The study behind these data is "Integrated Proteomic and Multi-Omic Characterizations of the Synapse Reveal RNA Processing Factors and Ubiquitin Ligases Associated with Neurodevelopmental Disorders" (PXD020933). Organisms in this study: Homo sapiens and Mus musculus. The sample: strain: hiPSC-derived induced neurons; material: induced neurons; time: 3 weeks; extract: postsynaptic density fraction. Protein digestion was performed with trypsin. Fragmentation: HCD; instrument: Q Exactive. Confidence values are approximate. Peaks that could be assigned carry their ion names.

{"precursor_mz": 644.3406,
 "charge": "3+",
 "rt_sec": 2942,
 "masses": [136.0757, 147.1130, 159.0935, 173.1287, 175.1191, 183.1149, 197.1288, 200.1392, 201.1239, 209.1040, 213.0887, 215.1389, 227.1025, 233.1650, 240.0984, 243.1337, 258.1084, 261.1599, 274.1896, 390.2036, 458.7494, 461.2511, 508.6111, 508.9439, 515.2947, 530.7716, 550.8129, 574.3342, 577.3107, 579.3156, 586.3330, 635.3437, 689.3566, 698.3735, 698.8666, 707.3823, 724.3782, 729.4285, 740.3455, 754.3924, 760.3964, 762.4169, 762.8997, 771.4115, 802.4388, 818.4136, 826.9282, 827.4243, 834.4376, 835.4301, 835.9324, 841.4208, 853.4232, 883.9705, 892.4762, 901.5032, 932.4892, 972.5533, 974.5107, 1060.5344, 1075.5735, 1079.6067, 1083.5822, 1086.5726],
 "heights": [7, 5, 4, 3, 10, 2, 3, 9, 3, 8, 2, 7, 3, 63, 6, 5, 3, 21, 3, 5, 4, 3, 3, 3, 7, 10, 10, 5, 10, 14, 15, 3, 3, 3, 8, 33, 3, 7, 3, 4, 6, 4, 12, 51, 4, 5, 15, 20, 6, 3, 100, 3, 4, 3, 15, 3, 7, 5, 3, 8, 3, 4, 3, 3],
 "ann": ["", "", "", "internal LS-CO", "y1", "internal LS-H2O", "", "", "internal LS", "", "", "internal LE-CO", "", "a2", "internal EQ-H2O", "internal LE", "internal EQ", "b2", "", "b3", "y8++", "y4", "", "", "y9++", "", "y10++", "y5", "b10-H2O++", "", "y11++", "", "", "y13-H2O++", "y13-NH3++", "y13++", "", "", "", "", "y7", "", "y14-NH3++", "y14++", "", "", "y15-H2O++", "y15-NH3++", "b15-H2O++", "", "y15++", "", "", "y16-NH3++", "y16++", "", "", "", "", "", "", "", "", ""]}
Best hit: FLEQQNAALRGELSQAR, 0.99
Modifications: none; Precursor error: -1.1 ppm; Explained intensity: 74%; Bonds covered: 12 of 16; Precursor neutral mass: 1930.000 Da